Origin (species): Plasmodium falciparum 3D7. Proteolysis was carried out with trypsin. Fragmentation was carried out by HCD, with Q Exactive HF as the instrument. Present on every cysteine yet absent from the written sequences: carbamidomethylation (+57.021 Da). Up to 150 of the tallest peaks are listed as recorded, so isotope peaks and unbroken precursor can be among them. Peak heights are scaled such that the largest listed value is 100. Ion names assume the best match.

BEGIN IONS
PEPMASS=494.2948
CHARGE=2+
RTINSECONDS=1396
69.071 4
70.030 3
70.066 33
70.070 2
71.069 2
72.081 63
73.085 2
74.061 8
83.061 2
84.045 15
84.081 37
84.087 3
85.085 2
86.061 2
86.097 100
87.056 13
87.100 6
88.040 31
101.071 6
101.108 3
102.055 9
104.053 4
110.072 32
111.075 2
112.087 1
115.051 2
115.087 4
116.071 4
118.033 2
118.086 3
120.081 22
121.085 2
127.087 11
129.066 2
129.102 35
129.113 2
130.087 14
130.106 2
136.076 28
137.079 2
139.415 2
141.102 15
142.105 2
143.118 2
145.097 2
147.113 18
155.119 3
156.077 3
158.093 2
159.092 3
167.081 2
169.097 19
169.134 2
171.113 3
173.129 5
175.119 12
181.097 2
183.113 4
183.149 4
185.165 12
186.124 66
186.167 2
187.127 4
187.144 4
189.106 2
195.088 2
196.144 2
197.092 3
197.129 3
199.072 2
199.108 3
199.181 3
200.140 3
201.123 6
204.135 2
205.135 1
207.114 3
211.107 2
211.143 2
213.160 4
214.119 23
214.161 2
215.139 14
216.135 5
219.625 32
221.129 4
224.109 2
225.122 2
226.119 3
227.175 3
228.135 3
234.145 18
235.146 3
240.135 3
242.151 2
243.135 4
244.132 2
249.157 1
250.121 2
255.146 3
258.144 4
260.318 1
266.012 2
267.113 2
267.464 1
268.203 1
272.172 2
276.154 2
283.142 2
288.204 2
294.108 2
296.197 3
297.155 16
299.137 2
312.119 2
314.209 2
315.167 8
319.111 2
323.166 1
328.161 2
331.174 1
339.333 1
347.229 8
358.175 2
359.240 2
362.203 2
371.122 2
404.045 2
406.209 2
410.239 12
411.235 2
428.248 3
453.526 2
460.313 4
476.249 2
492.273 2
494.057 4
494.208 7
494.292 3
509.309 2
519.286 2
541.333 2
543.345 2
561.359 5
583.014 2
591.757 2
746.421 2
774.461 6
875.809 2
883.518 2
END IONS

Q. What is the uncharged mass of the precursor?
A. 986.575 Da, from (m/z − 1.00728) × 2.

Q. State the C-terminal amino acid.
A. K, lysine.

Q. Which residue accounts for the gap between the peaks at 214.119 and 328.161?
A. The residue mass of asparagine (N) is 114.043, which matches the gap of 114.042.

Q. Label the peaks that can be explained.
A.
y1 +K: 147.11
y2 +S: 234.15
y3 +I: 347.23
y4 +L: 460.31
y5 +T: 561.36
b2 +NV: 214.12
b3 +N: 328.16
y1-18: 129.10
y1-17: 130.09
y2-18: 216.14
y5-18: 543.35
b2-17: 197.09
a1: 87.06
a2: 186.12
prec^2+: 494.29
VTL-18 internal: 296.20
NVT-18 internal: 297.16
VTL internal: 314.21
NVT internal: 315.17
NVTL internal: 428.25
Imm-V: 72.08
Imm-T: 74.06
Imm-K-17: 84.08
Imm-L/I: 86.10
Imm-K: 101.11
Imm-V iso1: 73.09
Imm-K-17 iso1: 85.09
Imm-L/I iso1: 87.10
y1-18 iso1: 130.11
a2 iso1: 187.13
y2 iso1: 235.15

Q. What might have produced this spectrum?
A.
1. NVNVTLISK	0.99

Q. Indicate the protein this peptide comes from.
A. Apoptosis-inducing factor, putative (PF3D7_0720400, Q8IBP8), residues 390 to 398.